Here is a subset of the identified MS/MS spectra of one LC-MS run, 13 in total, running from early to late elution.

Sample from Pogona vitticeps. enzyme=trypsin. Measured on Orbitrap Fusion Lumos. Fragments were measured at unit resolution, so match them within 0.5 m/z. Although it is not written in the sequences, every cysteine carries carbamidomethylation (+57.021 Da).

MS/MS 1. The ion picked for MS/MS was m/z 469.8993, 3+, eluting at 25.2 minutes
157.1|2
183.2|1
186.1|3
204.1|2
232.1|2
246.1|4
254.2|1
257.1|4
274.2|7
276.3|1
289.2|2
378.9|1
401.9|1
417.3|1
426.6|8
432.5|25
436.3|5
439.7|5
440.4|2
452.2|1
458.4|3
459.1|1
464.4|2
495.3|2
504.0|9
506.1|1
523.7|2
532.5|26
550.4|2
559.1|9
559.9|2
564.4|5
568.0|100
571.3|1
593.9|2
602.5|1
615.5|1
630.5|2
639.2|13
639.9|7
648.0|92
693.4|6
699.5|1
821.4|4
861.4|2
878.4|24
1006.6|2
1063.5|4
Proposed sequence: LCAGKGQEKCTR
Confidence: 99%
Ions assigned: y(3) at 436.3, y(4) at 564.4, y(5) at 693.4, y(6) at 821.4, y(7) at 878.4, y(7)^2+ at 439.7, y(8)^2+ at 504.0, y(9) at 1063.5, y(9)^2+ at 532.5, y(10)^2+ at 568.0, y(11)^2+ at 648.0, y(11)^3+ at 432.5, b(2) at 274.2, y(1)-H2O at 157.1, y(7)-NH3 at 861.4, y(10)-H2O^2+ at 559.1, a(2) at 246.1, y(11)-H2O^2+ or y(11)-NH3^2+ at 639.2

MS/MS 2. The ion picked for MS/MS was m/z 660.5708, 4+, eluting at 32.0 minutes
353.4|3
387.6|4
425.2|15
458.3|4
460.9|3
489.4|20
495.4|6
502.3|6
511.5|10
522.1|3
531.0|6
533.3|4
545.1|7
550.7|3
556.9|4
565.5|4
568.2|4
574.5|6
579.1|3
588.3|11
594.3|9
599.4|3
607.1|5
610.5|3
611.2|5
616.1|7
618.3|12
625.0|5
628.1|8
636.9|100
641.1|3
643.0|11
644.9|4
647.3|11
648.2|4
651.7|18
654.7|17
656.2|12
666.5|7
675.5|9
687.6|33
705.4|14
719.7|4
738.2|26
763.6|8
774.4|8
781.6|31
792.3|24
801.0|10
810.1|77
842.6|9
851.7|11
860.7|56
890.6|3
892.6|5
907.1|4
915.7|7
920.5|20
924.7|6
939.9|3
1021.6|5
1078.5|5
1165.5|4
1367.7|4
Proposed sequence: SRTGSESSQTGSTTPSVGTGPTGRTSR
Confidence: 99%
Ions assigned: y(10)^2+ at 495.4, y(12)^2+ at 588.3, y(13)^2+ at 636.9, y(13)^3+ at 425.2, y(14)^2+ at 687.6, y(15)^2+ at 738.2, y(16)^2+ at 781.6, y(17)^2+ at 810.1, y(18)^2+ at 860.7, b(5) at 489.4, b(6) at 618.3, b(7) at 705.4, b(7)^2+ at 353.4, b(8) at 792.3, b(9) at 920.5, b(9)^2+ at 460.9, b(10) at 1021.6, b(10)^2+ at 511.5, b(11) at 1078.5, b(12) at 1165.5, b(14) at 1367.7, y(13)-H2O^2+ at 628.1, y(17)-H2O^2+ at 801.0, b(14)-H2O^2+ at 675.5, y(26)^3+ or y(18)-H2O^2+ at 851.7, prec-H2O^4+ at 656.2

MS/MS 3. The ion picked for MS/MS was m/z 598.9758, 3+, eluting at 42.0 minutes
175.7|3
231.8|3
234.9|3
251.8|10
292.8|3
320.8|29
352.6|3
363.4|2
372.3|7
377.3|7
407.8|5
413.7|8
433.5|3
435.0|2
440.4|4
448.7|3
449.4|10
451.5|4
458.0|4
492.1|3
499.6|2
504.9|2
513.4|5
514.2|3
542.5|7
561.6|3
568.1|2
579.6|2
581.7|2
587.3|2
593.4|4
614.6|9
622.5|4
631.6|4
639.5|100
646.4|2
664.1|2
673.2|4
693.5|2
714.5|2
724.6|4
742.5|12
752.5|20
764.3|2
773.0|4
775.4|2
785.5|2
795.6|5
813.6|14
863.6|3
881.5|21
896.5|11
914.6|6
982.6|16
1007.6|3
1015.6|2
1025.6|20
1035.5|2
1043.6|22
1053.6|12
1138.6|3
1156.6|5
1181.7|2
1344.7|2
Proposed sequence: LHTVYQATELPETHR
Confidence: 98%
Ions assigned: y(4) at 542.5, y(5) at 639.5, y(6) at 752.5, y(7) at 881.5, y(8) at 982.6, y(8)^2+ at 492.1, y(9) at 1053.6, y(10) at 1181.7, y(11) at 1344.7, y(11)^2+ at 673.2, y(13)^2+ at 773.0, b(4) at 451.5, b(5) at 614.6, b(7) at 813.6, b(8) at 914.6, b(8)^2+ at 458.0, b(9) at 1043.6, b(10) at 1156.6, y(5)-NH3 at 622.5, b(6)-H2O at 724.6, b(7)-H2O at 795.6, b(8)-H2O at 896.5, b(9)-H2O at 1025.6, b(6) or b(13)^2+ at 742.5

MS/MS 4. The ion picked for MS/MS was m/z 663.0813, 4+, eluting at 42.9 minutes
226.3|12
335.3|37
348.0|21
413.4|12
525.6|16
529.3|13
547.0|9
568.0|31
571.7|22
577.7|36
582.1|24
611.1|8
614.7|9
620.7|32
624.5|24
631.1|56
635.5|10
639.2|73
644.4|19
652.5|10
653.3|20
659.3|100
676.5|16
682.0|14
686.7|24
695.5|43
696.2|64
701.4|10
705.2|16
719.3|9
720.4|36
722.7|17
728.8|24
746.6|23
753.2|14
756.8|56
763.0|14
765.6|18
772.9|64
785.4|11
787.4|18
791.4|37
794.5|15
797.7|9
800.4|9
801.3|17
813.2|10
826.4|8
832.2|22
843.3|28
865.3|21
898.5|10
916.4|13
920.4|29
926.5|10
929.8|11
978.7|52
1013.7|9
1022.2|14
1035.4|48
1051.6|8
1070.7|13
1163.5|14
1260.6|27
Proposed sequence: RGAKPPSPEELNLPKDEAGNVDCR
Confidence: 99%
Ions assigned: y(2) at 335.3, y(6) at 720.4, y(7) at 791.4, y(8) at 920.4, y(9) at 1035.4, y(10) at 1163.5, y(11) at 1260.6, y(11)^2+ at 631.1, y(17)^2+ at 978.7, y(18)^2+ at 1022.2, y(19)^2+ at 1070.7, y(20)^3+ at 746.6, b(4) at 413.4, b(7)^2+ at 348.0, b(10)^2+ at 525.6, b(12)^2+ at 639.2, b(13)^2+ at 695.5, b(20)^3+ at 701.4, b(22)^3+ at 772.9, b(16)^3+ or y(15)^3+ at 577.7, b(17)^3+ or y(16)^3+ at 620.7, y(15)^2+ or b(16)^2+ at 865.3

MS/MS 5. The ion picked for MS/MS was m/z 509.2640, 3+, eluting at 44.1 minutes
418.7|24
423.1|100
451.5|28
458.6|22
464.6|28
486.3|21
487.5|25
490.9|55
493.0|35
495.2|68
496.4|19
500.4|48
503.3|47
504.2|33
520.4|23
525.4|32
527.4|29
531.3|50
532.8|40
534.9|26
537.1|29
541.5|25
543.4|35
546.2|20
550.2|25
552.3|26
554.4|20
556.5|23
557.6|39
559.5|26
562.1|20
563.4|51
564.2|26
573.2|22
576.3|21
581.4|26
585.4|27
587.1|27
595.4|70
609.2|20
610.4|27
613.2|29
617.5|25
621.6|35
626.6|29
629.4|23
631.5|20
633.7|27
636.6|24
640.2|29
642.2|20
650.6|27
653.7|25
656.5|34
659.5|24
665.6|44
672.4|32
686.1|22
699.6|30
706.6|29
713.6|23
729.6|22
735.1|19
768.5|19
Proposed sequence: IEAIINNYPEGHR
Confidence: 90%
Ions assigned: y(5) at 595.4, y(9)^2+ at 550.2, b(7) at 768.5, prec-H2O^3+ at 503.3

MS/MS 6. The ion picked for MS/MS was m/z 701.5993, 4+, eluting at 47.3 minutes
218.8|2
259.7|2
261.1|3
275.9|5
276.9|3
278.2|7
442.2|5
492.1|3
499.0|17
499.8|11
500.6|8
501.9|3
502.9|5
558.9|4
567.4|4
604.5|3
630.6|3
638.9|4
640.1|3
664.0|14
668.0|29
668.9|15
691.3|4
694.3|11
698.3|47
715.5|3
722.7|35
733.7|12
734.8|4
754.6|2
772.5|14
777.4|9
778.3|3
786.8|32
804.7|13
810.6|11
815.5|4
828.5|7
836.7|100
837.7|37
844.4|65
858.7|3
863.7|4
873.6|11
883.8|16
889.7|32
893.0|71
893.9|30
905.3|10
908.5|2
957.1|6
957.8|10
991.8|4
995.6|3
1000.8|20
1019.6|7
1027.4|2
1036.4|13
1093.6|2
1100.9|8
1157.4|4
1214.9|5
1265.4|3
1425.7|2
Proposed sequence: HHTDLEASKITQGQFDDRYVLSSR
Confidence: 98%
Ions assigned: y(8) at 995.6, y(14)^2+ at 836.7, y(15)^2+ at 893.0, y(16)^2+ at 957.1, y(17)^2+ at 1000.8, y(18)^2+ at 1036.4, y(19)^2+ at 1100.9, y(20)^2+ at 1157.4, y(21)^2+ at 1214.9, y(21)^3+ at 810.6, y(22)^2+ at 1265.4, y(23)^3+ at 889.7, b(5) at 604.5, b(9) at 1019.6, b(16)^2+ at 905.3, b(18)^3+ at 694.3, y(9)-NH3 at 1093.6, y(12)-NH3 at 1425.7, b(8)-H2O at 873.6, y(13)-NH3^2+ or y(13)-H2O^2+ at 777.4

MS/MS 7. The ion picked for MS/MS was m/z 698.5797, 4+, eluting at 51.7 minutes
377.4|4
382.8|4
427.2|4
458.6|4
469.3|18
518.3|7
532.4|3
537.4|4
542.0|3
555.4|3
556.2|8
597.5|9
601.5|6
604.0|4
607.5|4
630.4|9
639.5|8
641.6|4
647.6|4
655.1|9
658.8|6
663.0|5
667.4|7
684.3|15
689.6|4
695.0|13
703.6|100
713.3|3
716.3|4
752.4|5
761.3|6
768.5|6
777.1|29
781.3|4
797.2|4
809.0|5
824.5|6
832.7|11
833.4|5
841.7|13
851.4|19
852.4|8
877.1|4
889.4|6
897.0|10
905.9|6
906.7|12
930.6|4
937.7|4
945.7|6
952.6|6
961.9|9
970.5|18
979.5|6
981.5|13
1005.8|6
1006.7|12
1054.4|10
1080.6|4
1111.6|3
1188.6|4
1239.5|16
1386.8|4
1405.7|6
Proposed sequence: YKMNFPAEEEFPDLTKHNNHMAK
Confidence: 99%
Ions assigned: y(7) at 851.4, y(8) at 979.5, y(9) at 1080.6, y(10)^2+ at 597.5, y(11)^2+ at 655.1, y(12) at 1405.7, y(12)^2+ at 703.6, y(13)^2+ at 777.1, y(14)^2+ at 841.7, y(15)^2+ at 905.9, y(16)^2+ at 970.5, y(18)^2+ at 1054.4, b(5) at 684.3, b(6) at 781.3, b(8) at 981.5, b(10) at 1239.5, y(15)-H2O^2+ at 897.0, b(5)-NH3 at 667.4, y(12)^3+ or y(4)-NH3 at 469.3

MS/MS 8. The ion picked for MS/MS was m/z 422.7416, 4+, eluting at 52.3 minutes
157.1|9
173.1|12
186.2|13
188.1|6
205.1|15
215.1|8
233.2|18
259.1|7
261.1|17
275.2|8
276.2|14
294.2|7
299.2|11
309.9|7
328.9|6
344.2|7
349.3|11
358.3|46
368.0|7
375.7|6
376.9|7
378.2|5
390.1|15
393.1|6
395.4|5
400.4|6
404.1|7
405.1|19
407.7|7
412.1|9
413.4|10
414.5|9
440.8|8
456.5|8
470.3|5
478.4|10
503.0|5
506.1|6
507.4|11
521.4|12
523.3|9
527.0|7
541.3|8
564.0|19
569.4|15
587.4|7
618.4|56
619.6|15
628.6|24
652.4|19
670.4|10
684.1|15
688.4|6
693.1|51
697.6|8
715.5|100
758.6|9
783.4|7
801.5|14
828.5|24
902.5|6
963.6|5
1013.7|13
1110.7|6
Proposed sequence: ATMEELGKLPPVFKK
Confidence: 99%
Ions assigned: y(2) at 275.2, y(4) at 521.4, y(5) at 618.4, y(5)^2+ at 309.9, y(6) at 715.5, y(7) at 828.5, y(9) at 1013.7, y(9)^2+ at 507.4, y(10)^2+ at 564.0, y(11)^2+ at 628.6, y(12)^2+ at 693.1, y(13)^2+ at 758.6, b(2) at 173.1, y(12)-H2O^2+ at 684.1, b(9)-H2O^2+ at 478.4, b(10)-H2O^2+ at 527.0, a(3) at 276.2, y(5) M+1 at 619.6

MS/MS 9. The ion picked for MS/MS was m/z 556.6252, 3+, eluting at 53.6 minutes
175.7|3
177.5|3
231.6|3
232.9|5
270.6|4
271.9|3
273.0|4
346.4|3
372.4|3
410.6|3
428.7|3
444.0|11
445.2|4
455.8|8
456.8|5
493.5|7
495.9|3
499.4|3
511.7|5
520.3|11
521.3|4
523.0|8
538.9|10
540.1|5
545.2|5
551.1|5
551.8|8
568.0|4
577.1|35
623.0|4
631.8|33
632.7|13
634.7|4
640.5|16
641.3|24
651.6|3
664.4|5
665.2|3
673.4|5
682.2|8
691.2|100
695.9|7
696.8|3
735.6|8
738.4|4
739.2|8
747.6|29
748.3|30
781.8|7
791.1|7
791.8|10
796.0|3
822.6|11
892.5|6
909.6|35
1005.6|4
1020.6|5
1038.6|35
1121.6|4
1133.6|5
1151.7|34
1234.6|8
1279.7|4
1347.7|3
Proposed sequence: SSLTQLESSTSRMIK
Confidence: 99%
Ions assigned: y(6) at 735.6, y(7) at 822.6, y(8) at 909.6, y(9) at 1038.6, y(10) at 1151.7, y(11) at 1279.7, y(11)^2+ at 640.5, y(12)^2+ at 691.2, y(13)^2+ at 747.6, y(14)^2+ at 791.1, b(11) at 1121.6, y(8)-NH3 at 892.5, y(9)-H2O at 1020.6, y(12)-H2O^2+ at 682.2, y(13)-NH3^2+ at 739.2, b(5)-H2O at 499.4

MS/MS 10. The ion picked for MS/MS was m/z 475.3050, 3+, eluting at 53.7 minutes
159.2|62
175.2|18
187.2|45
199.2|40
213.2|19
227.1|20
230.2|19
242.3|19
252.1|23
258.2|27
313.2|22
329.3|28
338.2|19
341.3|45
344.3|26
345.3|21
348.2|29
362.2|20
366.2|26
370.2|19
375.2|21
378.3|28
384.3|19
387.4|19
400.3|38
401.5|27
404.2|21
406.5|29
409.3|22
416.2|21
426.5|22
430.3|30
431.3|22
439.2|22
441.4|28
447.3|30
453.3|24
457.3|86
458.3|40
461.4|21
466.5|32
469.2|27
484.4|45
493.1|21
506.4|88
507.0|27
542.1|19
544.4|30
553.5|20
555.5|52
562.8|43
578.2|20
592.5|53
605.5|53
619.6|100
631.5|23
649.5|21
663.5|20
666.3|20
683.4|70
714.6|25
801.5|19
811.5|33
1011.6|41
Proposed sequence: SVLISLKQAPLVR
Confidence: 99%
Ions assigned: y(1) at 175.2, y(3) at 387.4, y(4) at 484.4, y(5) at 555.5, y(6) at 683.4, y(7) at 811.5, y(7)^2+ at 406.5, y(9) at 1011.6, y(9)^2+ at 506.4, y(9)^3+ at 338.2, y(10)^2+ at 562.8, y(11)^2+ at 619.6, b(2) at 187.2, y(3)-NH3 at 370.2, a(2) at 159.2

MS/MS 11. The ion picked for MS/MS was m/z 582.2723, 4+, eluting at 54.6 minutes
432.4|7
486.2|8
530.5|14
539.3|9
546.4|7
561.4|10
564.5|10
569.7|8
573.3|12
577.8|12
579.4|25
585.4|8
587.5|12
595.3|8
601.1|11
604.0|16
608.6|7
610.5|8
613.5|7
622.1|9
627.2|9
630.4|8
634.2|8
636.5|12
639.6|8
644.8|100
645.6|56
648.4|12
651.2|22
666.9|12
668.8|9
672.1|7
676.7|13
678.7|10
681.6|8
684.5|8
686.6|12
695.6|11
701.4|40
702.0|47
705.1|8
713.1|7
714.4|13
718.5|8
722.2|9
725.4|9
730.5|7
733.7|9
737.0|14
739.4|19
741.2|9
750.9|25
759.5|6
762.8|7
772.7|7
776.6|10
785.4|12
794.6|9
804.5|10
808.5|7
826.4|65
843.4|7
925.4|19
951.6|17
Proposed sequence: RVDDGSRLCNDLVSCFQER
Confidence: 99%
Ions assigned: y(3) at 432.4, y(4) at 579.4, y(5) at 739.4, y(6) at 826.4, y(7) at 925.4, y(11)^2+ at 714.4, b(4) at 486.2, b(6) at 630.4, b(9)^2+ at 530.5, b(10)^2+ at 587.5, b(11)^2+ at 644.8, b(12)^2+ at 701.4, b(13)^2+ at 750.9, b(14)^2+ at 794.6

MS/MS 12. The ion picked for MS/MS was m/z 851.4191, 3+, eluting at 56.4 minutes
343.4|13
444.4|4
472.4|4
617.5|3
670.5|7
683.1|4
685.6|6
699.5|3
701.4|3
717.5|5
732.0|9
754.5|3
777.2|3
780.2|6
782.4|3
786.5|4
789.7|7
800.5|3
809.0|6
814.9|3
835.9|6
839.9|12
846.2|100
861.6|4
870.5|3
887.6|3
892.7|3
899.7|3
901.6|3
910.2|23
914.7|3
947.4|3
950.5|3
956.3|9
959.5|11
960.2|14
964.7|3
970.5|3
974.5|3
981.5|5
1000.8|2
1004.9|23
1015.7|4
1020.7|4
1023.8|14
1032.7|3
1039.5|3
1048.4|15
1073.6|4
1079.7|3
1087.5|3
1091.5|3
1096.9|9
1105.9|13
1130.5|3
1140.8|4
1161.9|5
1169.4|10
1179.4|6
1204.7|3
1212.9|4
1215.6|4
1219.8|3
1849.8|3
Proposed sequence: QSGSFKVLQDMVSEESDGRPVTR
Confidence: 99%
Ions assigned: y(4) at 472.4, y(6) at 685.6, y(6)^2+ at 343.4, y(7) at 800.5, y(8) at 887.6, y(8)^2+ at 444.4, y(14)^2+ at 789.7, y(16)^2+ at 910.2, y(17)^2+ at 959.5, y(18)^2+ at 1023.8, y(19)^2+ at 1096.9, y(20)^2+ at 1140.8, y(21)^2+ at 1169.4, y(22)^2+ at 1212.9, y(7)-H2O at 782.4, y(8)-NH3 at 870.5, y(11)-NH3 at 1215.6, b(17)-H2O at 1849.8, y(13)^2+ or y(19)^3+ at 732.0, prec-NH3^3+ at 846.2

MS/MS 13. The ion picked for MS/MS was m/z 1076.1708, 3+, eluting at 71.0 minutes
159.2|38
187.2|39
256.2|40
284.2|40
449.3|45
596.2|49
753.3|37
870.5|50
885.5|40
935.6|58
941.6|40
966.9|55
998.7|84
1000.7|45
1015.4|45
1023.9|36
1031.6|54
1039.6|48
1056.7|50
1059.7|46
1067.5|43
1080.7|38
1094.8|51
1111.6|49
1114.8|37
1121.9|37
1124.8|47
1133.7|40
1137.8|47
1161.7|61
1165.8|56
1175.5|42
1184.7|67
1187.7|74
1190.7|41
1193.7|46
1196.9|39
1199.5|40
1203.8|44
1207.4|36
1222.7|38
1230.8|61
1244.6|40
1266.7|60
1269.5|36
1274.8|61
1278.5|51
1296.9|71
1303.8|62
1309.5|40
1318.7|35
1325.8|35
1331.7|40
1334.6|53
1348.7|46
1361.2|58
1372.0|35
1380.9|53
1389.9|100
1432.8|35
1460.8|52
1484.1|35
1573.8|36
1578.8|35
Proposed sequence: SVISDEKKIALLYLNEDEGEEDDDGPWF
Confidence: 90%
Ions assigned: y(3) at 449.3, b(2) at 187.2, b(9) at 1000.7, b(11) at 1184.7, b(13) at 1460.8, b(14) at 1573.8, b(17)^2+ at 966.9, b(19)^2+ at 1059.7, b(23)^2+ at 1303.8, b(24)^2+ at 1361.2, b(25)^2+ at 1389.9, immonium W at 159.2